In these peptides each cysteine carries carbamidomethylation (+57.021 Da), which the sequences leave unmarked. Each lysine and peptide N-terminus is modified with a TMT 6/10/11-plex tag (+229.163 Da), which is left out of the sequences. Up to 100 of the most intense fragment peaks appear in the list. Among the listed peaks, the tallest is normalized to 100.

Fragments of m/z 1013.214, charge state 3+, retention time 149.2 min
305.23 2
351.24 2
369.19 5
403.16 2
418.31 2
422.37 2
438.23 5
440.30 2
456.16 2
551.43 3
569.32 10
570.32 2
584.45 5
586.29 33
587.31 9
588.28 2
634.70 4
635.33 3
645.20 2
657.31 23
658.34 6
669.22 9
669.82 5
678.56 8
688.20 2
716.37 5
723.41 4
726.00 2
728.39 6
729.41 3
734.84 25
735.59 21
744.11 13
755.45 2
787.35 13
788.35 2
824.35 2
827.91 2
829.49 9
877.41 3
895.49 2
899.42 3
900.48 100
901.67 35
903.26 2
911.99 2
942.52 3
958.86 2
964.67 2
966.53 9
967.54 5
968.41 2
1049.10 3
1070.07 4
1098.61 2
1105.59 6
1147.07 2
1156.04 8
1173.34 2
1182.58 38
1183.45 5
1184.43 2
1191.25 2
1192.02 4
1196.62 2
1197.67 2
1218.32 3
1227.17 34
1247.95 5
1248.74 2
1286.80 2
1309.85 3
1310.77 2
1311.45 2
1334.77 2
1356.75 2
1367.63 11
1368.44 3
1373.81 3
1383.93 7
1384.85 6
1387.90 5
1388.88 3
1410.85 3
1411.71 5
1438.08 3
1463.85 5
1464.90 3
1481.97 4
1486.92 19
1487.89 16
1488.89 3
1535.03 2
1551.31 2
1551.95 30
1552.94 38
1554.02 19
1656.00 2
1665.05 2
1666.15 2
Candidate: NEATAAIPTSTSLPAPTTAALTAAPALSAQ 0.99
Modifications: only the fixed ones
Molecular formula: C129[13C]4H222N33[15N]O46
Cleavages seen: 14 of 29
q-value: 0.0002
Protein: GPR1/FUN34/yaaH family protein (PAPYR_6476, A0ABQ8UF80)
Taxon: Paratrimastix pyriformis
Observed mass: 3036.620 Da
Order not fixed by the main ion series: N1-A5, P8-T9, S10-S12, P14-A15, P16-A20, P25-L27, A29-Q30
Peak assignments:
* 305.23 = y3
* 569.32 = y6-NH3
* 570.32 = y6-NH3 M+1
* 586.29 = y6
* 587.31 = y6 M+1
* 657.31 = y7
* 658.34 = y7 M+1
* 716.37 = b5
* 728.39 = y8
* 729.41 = y8 M+1
* 744.11 = b13(2+)
* 787.35 = b6
* 788.35 = b6 M+1
* 829.49 = y9
* 900.48 = b7
* 901.67 = b7 M+1
* 942.52 = y10
* 1098.61 = b9
* 1182.58 = b23-H2O(2+)
* 1191.25 = b23(2+)
* 1367.63 = b27(2+)
* 1373.81 = b12
* 1383.93 = y15
* 1384.85 = y15 M+1
* 1410.85 = b28(2+)
* 1486.92 = b13
* 1487.89 = b13 M+1
* 1551.95 = y17

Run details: Source species: Paratrimastix pyriformis. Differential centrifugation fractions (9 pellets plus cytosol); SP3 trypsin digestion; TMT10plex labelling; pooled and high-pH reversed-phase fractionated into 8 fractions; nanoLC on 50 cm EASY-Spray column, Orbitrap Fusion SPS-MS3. Recorded for this sample: material: cells; tmt channels: differential centrifugation subcellular fractions (LOPIT). Protein cleavage by trypsin. Run on Orbitrap Fusion, fragmented with CID. Low-resolution MS/MS; allow 0.5 m/z on fragment masses.